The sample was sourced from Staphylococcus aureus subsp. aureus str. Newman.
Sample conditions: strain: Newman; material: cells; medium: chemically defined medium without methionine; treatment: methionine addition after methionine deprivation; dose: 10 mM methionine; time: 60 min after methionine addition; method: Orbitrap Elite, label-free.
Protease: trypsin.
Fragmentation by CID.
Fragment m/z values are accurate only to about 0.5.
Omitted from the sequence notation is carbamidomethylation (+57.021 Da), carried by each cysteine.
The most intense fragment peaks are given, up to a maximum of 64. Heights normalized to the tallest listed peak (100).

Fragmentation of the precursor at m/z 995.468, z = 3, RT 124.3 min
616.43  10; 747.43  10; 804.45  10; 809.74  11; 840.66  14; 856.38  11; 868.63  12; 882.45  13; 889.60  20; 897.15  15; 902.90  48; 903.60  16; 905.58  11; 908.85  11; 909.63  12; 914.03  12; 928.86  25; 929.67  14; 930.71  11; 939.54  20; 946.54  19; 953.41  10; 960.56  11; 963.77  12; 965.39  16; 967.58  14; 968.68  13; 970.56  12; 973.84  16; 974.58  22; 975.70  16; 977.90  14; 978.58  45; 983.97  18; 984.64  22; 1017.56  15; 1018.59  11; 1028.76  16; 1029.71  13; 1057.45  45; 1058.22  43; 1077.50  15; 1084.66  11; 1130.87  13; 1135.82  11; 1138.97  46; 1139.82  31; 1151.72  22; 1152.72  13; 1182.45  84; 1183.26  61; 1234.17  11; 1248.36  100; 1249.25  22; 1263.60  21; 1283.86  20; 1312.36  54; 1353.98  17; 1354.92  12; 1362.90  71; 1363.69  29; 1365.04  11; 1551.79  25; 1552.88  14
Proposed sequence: FNTGAMSYGSISAEAHETLAQAMNQLGGK
Confidence: very likely
Close rivals: FNTGAMSYGSISAEAHETLAQAMNQIGGK (long shot)
Elemental formula: C126H198N36O44S2 | Calculated monoisotopic mass: 2983.3804 Da | Cleavages seen: 9 of 28 | Species: Staphylococcus aureus | Order not shown by the fragments: F1-M6, S10-L19, Q21-A22, N24-L26, G27-K29
Peak labels for the first candidate:
616.43  10 <y6>; 747.43  10 <y7>; 804.45  10 <?>; 809.74  11 <?>; 840.66  14 <?>; 856.38  11 <?>; 868.63  12 <?>; 882.45  13 <?>; 889.60  20 <?>; 897.15  15 <?>; 902.90  48 <?>; 903.60  16 <?>; 905.58  11 <?>; 908.85  11 <?>; 909.63  12 <?>; 914.03  12 <?>; 928.86  25 <?>; 929.67  14 <?>; 930.71  11 <?>; 939.54  20 <?>; 946.54  19 <y9>; 953.41  10 <?>; 960.56  11 <?>; 963.77  12 <?>; 965.39  16 <?>; 967.58  14 <?>; 968.68  13 <?>; 970.56  12 <?>; 973.84  16 <?>; 974.58  22 <?>; 975.70  16 <?>; 977.90  14 <?>; 978.58  45 <?>; 983.97  18 <?>; 984.64  22 <b19²⁺>; 1017.56  15 <y10>; 1018.59  11 <y10 isotope>; 1028.76  16 <y20²⁺>; 1029.71  13 <?>; 1057.45  45 <y21²⁺>; 1058.22  43 <?>; 1077.50  15 <?>; 1084.66  11 <?>; 1130.87  13 <?>; 1135.82  11 <?>; 1138.97  46 <y22²⁺>; 1139.82  31 <?>; 1151.72  22 <?>; 1152.72  13 <?>; 1182.45  84 <y23²⁺>; 1183.26  61 <?>; 1234.17  11 <?>; 1248.36  100 <?>; 1249.25  22 <?>; 1263.60  21 <?>; 1283.86  20 <?>; 1312.36  54 <?>; 1353.98  17 <?>; 1354.92  12 <?>; 1362.90  71 <b26²⁺>; 1363.69  29 <?>; 1365.04  11 <?>; 1551.79  25 <?>; 1552.88  14 <?>